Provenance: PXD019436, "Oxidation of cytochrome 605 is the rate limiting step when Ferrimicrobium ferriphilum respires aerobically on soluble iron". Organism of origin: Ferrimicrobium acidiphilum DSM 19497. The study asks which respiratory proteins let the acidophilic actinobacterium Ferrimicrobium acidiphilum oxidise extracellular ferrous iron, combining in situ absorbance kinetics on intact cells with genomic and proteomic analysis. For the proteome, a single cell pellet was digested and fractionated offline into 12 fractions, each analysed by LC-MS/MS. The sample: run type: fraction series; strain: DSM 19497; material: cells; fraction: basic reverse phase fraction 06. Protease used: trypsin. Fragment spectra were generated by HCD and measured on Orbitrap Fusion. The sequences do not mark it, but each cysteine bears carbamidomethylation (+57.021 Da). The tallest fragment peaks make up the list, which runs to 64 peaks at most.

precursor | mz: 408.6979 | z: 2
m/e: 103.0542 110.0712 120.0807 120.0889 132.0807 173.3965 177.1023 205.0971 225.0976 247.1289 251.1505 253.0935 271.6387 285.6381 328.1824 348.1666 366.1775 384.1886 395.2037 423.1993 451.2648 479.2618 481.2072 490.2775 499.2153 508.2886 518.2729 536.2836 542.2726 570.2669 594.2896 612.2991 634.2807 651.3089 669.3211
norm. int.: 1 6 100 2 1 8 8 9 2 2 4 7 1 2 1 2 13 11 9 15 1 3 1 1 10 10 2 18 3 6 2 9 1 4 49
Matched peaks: 110.0712 H immonium, 120.0807 F immonium, 177.1023 a2, 205.0971 b2, 225.0976 int DH-CO, 247.1289 y2, 251.1505 int HL, 253.0935 int DH, 285.6381 b5^2+, 366.1775 y3-H2O, 384.1886 y3, 423.1993 int GLDH, 479.2618 int LDHL, 481.2072 y4-H2O, 499.2153 y4, 542.2726 a5, 570.2669 b5, 594.2896 y5-H2O, 612.2991 y5, 651.3089 y6-H2O, 669.3211 y6
Candidate: FGLDHLD, high, 99%
Chemical formula: C37H53N9O12; Calculated mass: 815.3814 Da; Bonds covered: 5 of 6; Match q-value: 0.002; From protein: L-glyceraldehyde 3-phosphate reductase (gpr1, A0A0D8FWV0); Location: 113-119; Specificity: one end was not made by the enzyme